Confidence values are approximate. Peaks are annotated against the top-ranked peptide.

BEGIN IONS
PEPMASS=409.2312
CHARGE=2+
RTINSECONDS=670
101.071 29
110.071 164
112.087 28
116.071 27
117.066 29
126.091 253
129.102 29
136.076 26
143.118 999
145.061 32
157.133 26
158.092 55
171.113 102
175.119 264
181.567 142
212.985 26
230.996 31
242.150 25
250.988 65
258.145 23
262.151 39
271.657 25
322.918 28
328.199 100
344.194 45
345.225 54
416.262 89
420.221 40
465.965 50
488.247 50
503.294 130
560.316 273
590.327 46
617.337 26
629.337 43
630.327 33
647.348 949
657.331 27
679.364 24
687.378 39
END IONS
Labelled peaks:
175.119 → y1
345.225 → y2
416.262 → y3
503.294 → y4
560.316 → y5
647.348 → y6
171.113 → b2
258.145 → b3
158.092 → y1-NH3
328.199 → y2-NH3
271.657 → y5-H2O++
629.337 → y6-H2O
630.327 → y6-NH3
143.118 → a2
117.066 → internal SG-CO
145.061 → internal SG
242.150 → internal AK[+42.0106]
112.087 → Imm-R-NH3
126.091 → Imm-K(ac)-NH3
Rank 1: GISGSAK[+42.0106]R (prob. 99%)
Theoretical neutral mass: 816.4454 Da
Precursor error: +3.0 ppm
Share of listed intensity explained: 78%
Cleavages seen: 6 of 7
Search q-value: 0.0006
Protein's organism: Saccharomyces cerevisiae

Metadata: Sample source (organism): Saccharomyces cerevisiae. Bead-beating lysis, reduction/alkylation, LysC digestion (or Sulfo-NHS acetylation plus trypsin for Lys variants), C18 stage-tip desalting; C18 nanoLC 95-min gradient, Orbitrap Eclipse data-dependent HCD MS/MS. Cleaved with trypsin. Run on Orbitrap Eclipse, fragmented with HCD.